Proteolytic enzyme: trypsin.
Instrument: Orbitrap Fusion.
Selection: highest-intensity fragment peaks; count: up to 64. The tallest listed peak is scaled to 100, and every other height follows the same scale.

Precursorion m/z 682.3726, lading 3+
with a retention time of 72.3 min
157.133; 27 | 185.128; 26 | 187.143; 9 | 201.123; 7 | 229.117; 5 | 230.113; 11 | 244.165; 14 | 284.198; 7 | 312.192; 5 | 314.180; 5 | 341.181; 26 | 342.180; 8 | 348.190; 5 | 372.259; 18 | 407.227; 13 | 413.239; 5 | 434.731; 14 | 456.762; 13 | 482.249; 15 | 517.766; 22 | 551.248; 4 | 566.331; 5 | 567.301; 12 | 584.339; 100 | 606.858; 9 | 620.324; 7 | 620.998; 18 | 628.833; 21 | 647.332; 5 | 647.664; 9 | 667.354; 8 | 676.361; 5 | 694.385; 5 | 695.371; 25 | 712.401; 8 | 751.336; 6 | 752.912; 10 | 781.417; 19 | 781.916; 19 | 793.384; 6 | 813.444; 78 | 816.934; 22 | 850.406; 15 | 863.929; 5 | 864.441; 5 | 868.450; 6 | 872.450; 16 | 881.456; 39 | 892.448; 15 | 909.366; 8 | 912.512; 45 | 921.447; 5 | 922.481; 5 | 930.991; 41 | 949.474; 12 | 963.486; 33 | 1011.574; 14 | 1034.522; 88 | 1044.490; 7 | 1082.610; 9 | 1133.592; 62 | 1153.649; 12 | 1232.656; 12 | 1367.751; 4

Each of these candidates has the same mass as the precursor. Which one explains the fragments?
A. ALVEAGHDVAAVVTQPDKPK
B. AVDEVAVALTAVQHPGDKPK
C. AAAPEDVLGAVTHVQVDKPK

ALVEAGHDVAAVVTQPDKPK, labeled A.

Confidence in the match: high, 99%
Fragment assignments:
584.339 y5
1034.522 b11
813.444 y7
1133.592 b12
912.512 y8
930.991 y18^2+
881.456 y17^2+
963.486 b10
157.133 a2
185.128 b2
341.181 internal PDK
695.371 y6-17
816.934 y16^2+
517.766 b11^2+
781.916 y15^2+ 13C
781.417 y15^2+
620.998 y18^3+
372.259 y3
872.450 y17-18^2+
892.448 b9
482.249 b10^2+
1011.574 y9
244.165 y2
407.227 y7^2+
456.762 y8^2+
1153.649 y11
567.301 b12^2+
1232.656 b13
230.113 internal TQ
752.912 y14^2+
1082.610 y10
712.401 y6
667.354 b14^2+
201.123 internal VT
284.198 b3
793.384 b8
922.481 y18-17^2+
694.385 y6-18
229.117 internal VE
566.331 y5-18
413.239 b4
676.361 parent-18^3+
348.190 y6-17^2+
1367.751 y13